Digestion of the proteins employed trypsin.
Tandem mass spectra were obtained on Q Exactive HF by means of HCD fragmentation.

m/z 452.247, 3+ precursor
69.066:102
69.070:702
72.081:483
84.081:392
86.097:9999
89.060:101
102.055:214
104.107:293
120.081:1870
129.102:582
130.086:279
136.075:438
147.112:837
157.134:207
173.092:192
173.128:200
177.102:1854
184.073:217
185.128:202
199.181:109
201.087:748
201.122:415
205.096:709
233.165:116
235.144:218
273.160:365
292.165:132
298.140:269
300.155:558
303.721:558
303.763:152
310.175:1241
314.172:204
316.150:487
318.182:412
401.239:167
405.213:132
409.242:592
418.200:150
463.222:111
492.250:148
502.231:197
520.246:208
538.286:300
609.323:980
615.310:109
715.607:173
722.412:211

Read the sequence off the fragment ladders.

The precursor at m/z 452.247 with charge 3+ has a neutral mass of 1353.719 Da.

Stepping through the y ions from the C-terminus, beginning from water plus a proton (19.018):
y1 147.112: +128.094 = K
y2 310.175: +163.063 = Y
y3 409.242: +99.067 = V
y4 538.286: +129.044 = E
y5 609.323: +71.037 = A
y6 722.412: +113.089 = L/I
The gap from the last y ion to the whole peptide (MH+) is 632.31, which corresponds to a stretch of undetermined residues

The b ladder begins at 1.007 (a proton) and is read from the N-terminus:
b2 205.096: +204.089 = a gap, perhaps F + G
b3 318.182: +113.086 = L/I
b4 405.213: +87.031 = S

b 405.213 plus y 722.412 differs from the neutral mass plus two protons by 228.11 = a gap, perhaps D + L/I, or E + V, or M + P

These singly charged ions give only part of the sequence: [204.089 Da]LS[228.11 Da]LAEVYK. Mass does not tell L from I, so L stands for either.

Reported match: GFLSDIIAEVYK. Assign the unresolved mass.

GF accounts for the 204.089 gap (calc. 204.090).
DI accounts for the 228.11 gap (calc. 228.111).
Whole peptide: calculated 1353.718 Da, measured 1353.719.

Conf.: 0.99
Assigned peaks:
mz,ion
147.11,y(1)
310.18,y(2)
409.24,y(3)
538.29,y(4)
609.32,y(5)
722.41,y(6)
205.10,b(2)
318.18,b(3)
405.21,b(4)
129.10,y(1)-H2O
130.09,y(1)-NH3
292.17,y(2)-H2O
502.23,b(5)-H2O
615.31,b(6)-H2O
177.10,a(2)
157.13,internal IA-CO
173.09,internal AE-CO
173.13,internal LS-CO
185.13,internal IA
201.09,internal AE
201.12,internal LS
298.14,internal LSD-H2O
300.16,internal AEV
314.17,internal IAE
316.15,internal LSD
72.08,Imm-V
84.08,Imm-K-NH3
86.10,Imm-L/I
102.06,Imm-E
120.08,Imm-F
136.08,Imm-Y